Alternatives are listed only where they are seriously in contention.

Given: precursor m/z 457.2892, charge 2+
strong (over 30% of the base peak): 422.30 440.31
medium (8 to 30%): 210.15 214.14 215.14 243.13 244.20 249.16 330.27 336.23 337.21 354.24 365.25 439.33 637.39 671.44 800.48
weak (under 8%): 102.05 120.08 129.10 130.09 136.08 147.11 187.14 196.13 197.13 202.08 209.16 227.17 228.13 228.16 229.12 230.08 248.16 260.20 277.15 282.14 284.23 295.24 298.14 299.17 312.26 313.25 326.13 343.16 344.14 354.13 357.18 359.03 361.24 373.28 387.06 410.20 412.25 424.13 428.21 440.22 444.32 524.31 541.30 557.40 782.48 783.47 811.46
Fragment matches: 147.11 is y(1) | 260.20 is y(2) | 373.28 is y(3) | 444.32 is y(4) | 557.40 is y(5) | 671.44 is y(6) | 336.23 is y(6)(2+) | 800.48 is y(7) | 243.13 is b(2) | 357.18 is b(3) | 541.30 is b(5) | 129.10 is y(1)-H2O | 130.09 is y(1)-NH3 | 782.48 is y(7)-H2O | 783.47 is y(7)-NH3 | 215.14 is a(2) | 299.17 is internal-NLA | 412.25 is internal-NLAI | 428.21 is internal-ENLA | 102.05 is immonium E
Best candidate: LENLAILK, high, 99%
Modifications: none
Elemental formula: C42H76N10O12
Monoisotopic mass: 912.5644 Da
Mass error: -0.6 ppm
Backbone bonds with an ion: 7 of 7
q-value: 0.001
Precursor neutral mass: 912.564 Da
Order not fixed by the main ion series: none

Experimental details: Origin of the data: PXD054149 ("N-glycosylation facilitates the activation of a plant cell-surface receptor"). The sample under study is from Arabidopsis thaliana. Sample conditions: material: seedlings, MIK2-HA gel band; genotype: 35S::MIK2-HA overexpression; time: 2 weeks; medium: 1/2 MS plates; extract: anti-HA immunoprecipitation, in-gel trypsin digest. Proteins were cut into peptides with trypsin. The instrument was Orbitrap Fusion Lumos, and the fragmentation method was HCD.